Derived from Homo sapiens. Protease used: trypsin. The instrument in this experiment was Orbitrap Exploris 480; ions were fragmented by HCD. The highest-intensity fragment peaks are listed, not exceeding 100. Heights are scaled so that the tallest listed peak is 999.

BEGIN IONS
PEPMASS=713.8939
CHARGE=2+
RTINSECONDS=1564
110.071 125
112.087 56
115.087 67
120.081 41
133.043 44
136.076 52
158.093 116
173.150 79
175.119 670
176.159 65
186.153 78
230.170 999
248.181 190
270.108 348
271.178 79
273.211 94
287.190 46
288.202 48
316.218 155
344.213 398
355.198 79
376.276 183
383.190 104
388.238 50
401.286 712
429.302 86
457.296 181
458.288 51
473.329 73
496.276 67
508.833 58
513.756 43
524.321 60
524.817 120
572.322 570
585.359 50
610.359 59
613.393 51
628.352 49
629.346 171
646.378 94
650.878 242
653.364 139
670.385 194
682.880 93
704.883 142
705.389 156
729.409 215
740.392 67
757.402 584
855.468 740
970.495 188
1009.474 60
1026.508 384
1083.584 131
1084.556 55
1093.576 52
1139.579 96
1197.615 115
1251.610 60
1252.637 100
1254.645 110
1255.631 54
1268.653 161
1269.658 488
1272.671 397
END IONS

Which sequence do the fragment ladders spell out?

Charge 2+ and m/z 713.8939 put the neutral mass of the precursor at 1425.773 Da.

y series, C-terminal end first, starting from the mass of water plus a proton (19.018):
y1 175.119: +156.101 = R
y2 288.202: +113.083 = L/I
y3 401.286: +113.084 = L/I
y 670.385: +269.099 = residues not identified by this step
y 855.468: +185.083 = a mass that would fit A + N, or G + Q
y 970.495: +115.027 = D
y 1083.584: +113.089 = L/I
Remaining mass between the last y ion and MH+: 343.20 = N with the terminal +229.16

Reading from the N-terminal end, the b series starts at a proton (1.007):
b1 344.213: +343.206 = N with the terminal +229.16
b2 457.296: +113.083 = L/I
b3 572.322: +115.026 = D
b4 629.346: +57.024 = G
b5 757.402: +128.056 = Q
b 1026.508: +269.106 = residues not identified by this step
b 1139.579: +113.071 = L/I
Remainder from the last b ion to MH+ minus water: 269.19 = a mass that would fit L/I + R

Result: [+229.1629]-NLDGQ<gap 269.106>LLR, incomplete where a mass is shown. L stands for leucine or isoleucine, which have the same mass.

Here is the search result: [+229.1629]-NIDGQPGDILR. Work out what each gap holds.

The gap of 269.106 is PGD, calculated 269.101.
The peptide's calculated mass is 1425.778 Da.

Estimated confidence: 0.99
Peaks accounted for: 112.09 = imm R-NH3 | 158.09 = y1-NH3 | 175.12 = y1 | 230.17 = whole tag | 270.11 = int. PGD | 271.18 = y2-NH3 | 288.20 = y2 | 316.22 = a1 | 344.21 = b1 | 383.19 = int. PGDI | 401.29 = y3 | 429.30 = a2 | 457.30 = b2 | 496.28 = int. PGDIL | 572.32 = b3 | 629.35 = b4 | 653.36 = y6-NH3 | 670.39 = y6 | 704.88 = p-H2O 2+ | 705.39 = p-NH3 2+ | 729.41 = a5 | 757.40 = b5 | 855.47 = y8 | 970.50 = y9 | 1009.47 = b8-NH3 | 1026.51 = b8 | 1083.58 = y10 | 1139.58 = b9